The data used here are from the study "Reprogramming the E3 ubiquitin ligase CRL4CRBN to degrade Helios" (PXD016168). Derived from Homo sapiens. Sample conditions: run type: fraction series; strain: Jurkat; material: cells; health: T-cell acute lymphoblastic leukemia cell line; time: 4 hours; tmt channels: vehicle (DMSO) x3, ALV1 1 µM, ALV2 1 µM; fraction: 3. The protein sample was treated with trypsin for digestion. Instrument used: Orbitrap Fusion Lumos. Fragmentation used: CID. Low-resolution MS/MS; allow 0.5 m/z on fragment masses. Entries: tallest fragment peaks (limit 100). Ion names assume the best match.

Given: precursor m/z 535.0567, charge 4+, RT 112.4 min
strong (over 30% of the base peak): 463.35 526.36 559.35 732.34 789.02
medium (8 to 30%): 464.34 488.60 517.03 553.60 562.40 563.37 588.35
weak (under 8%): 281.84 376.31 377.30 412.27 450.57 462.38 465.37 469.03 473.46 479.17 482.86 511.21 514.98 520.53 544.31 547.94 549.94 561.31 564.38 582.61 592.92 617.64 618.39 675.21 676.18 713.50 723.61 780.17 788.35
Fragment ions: y1 (376.31), y2 (463.35), y3 (562.40), y3++ (281.84), b6++ (469.03), b7++ (517.03), b11++ (732.34), b12++ (788.35), y1 isotope (377.30), y2 isotope (464.34), y3 isotope (563.37)
Proposed peptide: [TMT6plex]-DIHLDLPSNNNLVSK[TMT6plex] (secure)
Calculated monoisotopic mass: 2136.1945 Da
Precursor mass error: +1.5 ppm
Explained intensity: 35%
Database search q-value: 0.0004
Source protein: Protein SON (SON, P18583)
Location: 1663-1677
Organism: Homo sapiens